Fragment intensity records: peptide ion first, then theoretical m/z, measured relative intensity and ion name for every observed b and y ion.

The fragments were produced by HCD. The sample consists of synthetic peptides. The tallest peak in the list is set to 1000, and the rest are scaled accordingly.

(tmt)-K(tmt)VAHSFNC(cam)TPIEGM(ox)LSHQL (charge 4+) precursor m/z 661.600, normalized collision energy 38
(132.1019 40) <y1>
(260.1605 90) <y2>
(294.2177 40) <b1(2+)>
(298.8690 220) <b4(3+)>
(327.8797 280) <b5(3+)>
(343.7519 80) <b2(2+)>
(376.9025 130) <b6(3+)>
(379.2704 410) <b3(2+)>
(397.2194 320) <y3>
(414.9168 750) <b7(3+)>
(447.7999 850) <b4(2+)>
(468.2604 170) <b8(3+)>
(484.2514 140) <y4>
(491.3159 890) <b5(2+)>
(501.9429 20) <b9(3+)>
(564.8502 370) <b6(2+)>
(570.7896 40) <y10(2+)>
(587.4281 100) <b1>
(597.3355 90) <y5>
(621.8716 1000) <b7(2+)>
(686.4965 50) <b2>
(701.8869 150) <b8(2+)>
(752.4108 60) <b9(2+)>
(757.5336 100) <b3>
(801.3923 110) <y7>
(894.5925 30) <b4>
(930.4349 110) <y8>
(1043.5190 30) <y9>
(1140.5718 90) <y10>
(1242.7360 10) <b7>

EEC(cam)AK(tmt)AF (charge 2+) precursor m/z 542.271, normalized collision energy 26
(166.0863 592) <y1>
(237.1234 724) <y2>
(259.0925 408) <b2>
(413.2281 816) <y5(2+)>
(419.1231 184) <b3>
(424.2127 316) <b5(2+)>
(459.7313 408) <b6(2+)>
(594.3813 1000) <y3>
(665.4184 881) <y4>
(825.4490 671) <y5>
(847.4181 158) <b5>

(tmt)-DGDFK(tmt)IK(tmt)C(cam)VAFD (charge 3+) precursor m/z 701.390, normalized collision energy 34
(281.1132 50) <y2>
(345.1971 1000) <b1>
(402.2186 20) <b2>
(511.2896 80) <b5(2+)>
(517.2455 330) <b3>
(567.8316 60) <b6(2+)>
(611.2494 10) <y5>
(664.3140 20) <b4>
(719.9282 20) <y8(2+)>
(746.4606 20) <b7(2+)>
(793.4625 280) <y9(2+)>
(826.4759 10) <b8(2+)>
(876.0101 20) <b9(2+)>
(879.4866 550) <y11(2+)>
(911.5286 30) <b10(2+)>
(968.5073 50) <y6>
(1081.5913 30) <y7>

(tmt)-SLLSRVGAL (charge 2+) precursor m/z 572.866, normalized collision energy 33
(132.1019 360) <y1>
(203.1390 330) <y2>
(260.1605 180) <y3>
(317.2022 520) <b1>
(359.2289 100) <y4>
(393.7554 1000) <b5(2+)>
(430.2863 430) <b2>
(443.2896 150) <b6(2+)>
(507.3189 760) <b8(2+)>
(515.3300 70) <y5>
(543.3704 710) <b3>
(602.3621 300) <y6>
(630.4024 180) <b4>
(715.4461 340) <y7>
(828.5302 340) <y8>

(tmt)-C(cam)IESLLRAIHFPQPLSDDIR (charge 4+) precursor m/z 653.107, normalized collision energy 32
(175.1190 40) <y1>
(288.2030 660) <y2>
(403.2299 50) <y3>
(408.2165 160) <y7(2+)>
(474.9411 230) <b10(3+)>
(503.2849 10) <b2>
(518.2569 20) <y4>
(520.7722 220) <y9(2+)>
(523.9639 140) <b11(3+)>
(551.3181 20) <b7(2+)>
(556.3149 80) <b12(3+)>
(586.8366 50) <b8(2+)>
(593.3284 20) <y15(3+)>
(594.3064 60) <y10(2+)>
(599.0010 510) <b13(3+)>
(605.2889 150) <y5>
(631.3520 20) <b14(3+)>
(632.3275 40) <b3>
(643.3786 270) <b9(2+)>
(669.0467 40) <b15(3+)>
(711.9081 1000) <b10(2+)>
(718.3730 70) <y6>
(719.3779 30) <y12(2+)>
(774.7420 200) <b18(3+)>
(785.4423 950) <b11(2+)>
(815.4258 1000) <y7>
(833.9687 20) <b12(2+)>
(889.4890 20) <y15(2+)>
(897.9979 230) <b13(2+)>
(943.4843 40) <y8>
(1040.5371 100) <y9>

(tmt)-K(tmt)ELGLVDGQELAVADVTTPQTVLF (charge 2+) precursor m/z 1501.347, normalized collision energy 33
(279.1703 90) <y2>
(479.2864 30) <y4>
(587.4281 120) <b1>
(704.3978 650) <y6>
(716.4707 100) <b2>
(805.4454 70) <y7>
(829.5547 120) <b3>
(856.5034 980) <b12(2+)>
(886.5762 50) <b4>
(906.0376 700) <b13(2+)>
(941.5562 300) <b14(2+)>
(999.0696 1000) <b15(2+)>
(1048.6038 350) <b16(2+)>
(1098.7288 160) <b6>
(1099.1277 150) <b17(2+)>
(1149.6515 90) <b18(2+)>
(1213.7556 520) <b7>
(1262.2072 40) <b20(2+)>
(1270.7771 30) <b8>
(1312.7310 20) <b21(2+)>
(1398.8357 60) <b9>
(1527.8783 80) <b10>
(1640.9624 60) <b11>
(1711.9995 60) <b12>
(1811.0679 60) <b13>
(1882.1050 20) <b14>
(1997.1320 20) <b15>